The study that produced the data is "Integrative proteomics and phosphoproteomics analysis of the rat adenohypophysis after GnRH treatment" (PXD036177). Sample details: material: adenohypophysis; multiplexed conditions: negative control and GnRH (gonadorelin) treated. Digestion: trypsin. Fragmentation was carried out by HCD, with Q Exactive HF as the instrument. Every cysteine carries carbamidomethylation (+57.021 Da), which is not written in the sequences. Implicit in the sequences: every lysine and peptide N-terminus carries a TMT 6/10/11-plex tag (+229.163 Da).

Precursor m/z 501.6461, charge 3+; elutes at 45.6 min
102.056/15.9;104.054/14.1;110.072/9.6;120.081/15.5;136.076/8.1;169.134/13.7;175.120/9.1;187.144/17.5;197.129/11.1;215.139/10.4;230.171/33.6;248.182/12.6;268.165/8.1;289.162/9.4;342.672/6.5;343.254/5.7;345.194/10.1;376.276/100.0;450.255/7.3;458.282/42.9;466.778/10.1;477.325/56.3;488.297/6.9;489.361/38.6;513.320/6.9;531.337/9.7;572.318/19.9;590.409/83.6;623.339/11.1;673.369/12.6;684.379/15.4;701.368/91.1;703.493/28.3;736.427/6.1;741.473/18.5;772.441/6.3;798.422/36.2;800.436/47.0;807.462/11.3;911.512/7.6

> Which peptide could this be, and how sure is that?
1) DLNEVITIK [99%]

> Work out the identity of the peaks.
376.276 y1+; 701.368 b4+; 590.409 y3+; 800.436 b5+; 458.282 b2+; 489.361 y2+; 230.171 whole tag; 703.493 y4+; 187.144 internal-IT-CO; 102.056 immonium E; 673.369 a4+; 197.129 internal-IT-H2O; 215.139 internal-IT; 345.194 b1+; 772.441 a5+

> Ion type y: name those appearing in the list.
y1, y2, y3 and y4.

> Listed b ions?
b1, b2, b4 and b5.

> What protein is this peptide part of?
Golgin B1 (Golgb1, G3V6A8), residues 2516 to 2524.